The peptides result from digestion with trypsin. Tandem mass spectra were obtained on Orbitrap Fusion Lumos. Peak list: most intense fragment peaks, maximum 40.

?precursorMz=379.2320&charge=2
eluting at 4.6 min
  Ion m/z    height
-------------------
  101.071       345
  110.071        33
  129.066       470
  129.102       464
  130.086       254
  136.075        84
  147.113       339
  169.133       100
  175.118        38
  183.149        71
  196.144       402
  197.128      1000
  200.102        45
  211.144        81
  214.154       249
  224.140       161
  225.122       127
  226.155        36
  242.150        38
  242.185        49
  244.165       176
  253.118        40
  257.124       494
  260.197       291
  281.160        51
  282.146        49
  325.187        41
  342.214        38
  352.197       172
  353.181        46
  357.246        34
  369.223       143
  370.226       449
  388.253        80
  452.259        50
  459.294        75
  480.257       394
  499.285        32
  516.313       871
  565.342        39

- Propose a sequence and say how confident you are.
  QIGAQLK
Confidence: 98%

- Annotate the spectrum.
  - y1, 147.11
- y2, 260.20
- y3, 388.25
- y4, 459.29
- y5, 516.31
- b2, 242.15
- y1-H2O, 129.10
- y1-NH3, 130.09
- y2-H2O, 242.19
- y5-NH3, 499.29
- b2-H2O, 224.14
- b2-NH3, 225.12
- b3-H2O, 281.16
- b3-NH3, 282.15
- b4-H2O, 352.20
- b4-NH3, 353.18
- b5-H2O, 480.26
- a1, 101.07
- a2, 214.15
- precursor-H2O 2+, 370.23
- internal GA, 129.07
- internal AQ, 200.10
- internal GAQ, 257.12

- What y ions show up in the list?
  y1, y2, y3, y4 and y5.

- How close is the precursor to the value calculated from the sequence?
  The expected m/z is 379.2320, making the error +0.1 ppm.

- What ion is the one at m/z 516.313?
  The identity of the m/z 516.313 peak is y5: the last 5 residues (GAQLK), charge 1+.

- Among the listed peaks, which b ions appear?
  b2.